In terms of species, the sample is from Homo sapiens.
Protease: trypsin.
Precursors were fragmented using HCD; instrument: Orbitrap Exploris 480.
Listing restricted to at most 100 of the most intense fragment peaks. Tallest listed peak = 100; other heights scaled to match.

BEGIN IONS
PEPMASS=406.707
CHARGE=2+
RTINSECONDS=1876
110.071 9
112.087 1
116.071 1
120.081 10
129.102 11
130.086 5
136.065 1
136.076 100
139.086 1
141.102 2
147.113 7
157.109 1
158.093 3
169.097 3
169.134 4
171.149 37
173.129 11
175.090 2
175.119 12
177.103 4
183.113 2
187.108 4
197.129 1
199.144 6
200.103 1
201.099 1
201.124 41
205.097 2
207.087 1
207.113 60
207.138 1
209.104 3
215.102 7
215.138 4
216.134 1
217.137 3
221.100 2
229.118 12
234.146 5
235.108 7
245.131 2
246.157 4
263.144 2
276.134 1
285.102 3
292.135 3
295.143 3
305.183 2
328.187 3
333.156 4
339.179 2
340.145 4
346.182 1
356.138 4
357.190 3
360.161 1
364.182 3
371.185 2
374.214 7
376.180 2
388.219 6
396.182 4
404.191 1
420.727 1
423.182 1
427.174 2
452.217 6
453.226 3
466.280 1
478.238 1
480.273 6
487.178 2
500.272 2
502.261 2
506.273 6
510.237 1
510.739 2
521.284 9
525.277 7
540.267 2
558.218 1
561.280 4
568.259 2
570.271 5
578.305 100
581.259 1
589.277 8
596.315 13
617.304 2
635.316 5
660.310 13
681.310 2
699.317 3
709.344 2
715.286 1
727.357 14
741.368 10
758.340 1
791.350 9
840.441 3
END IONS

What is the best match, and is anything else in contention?
AYGFQAR
P(correct): 0.99
Other candidates: -

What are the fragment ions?
136.076 → imm. Y
578.305 → y5+
207.113 → a2+
175.119 → y1+
741.368 → y6+
120.081 → imm. F
521.284 → y4+
235.108 → b2+
374.214 → y3+
333.156 → internal GFQ
561.280 → y5-NH3+
246.157 → y2+
177.103 → internal GF-CO
158.093 → y1-NH3+
357.190 → y3-NH3+
205.097 → internal GF
371.185 → y6++
404.191 → internal GFQA
200.103 → internal QA
112.087 → imm. R-NH3
276.134 → internal FQ
157.109 → y1-H2O+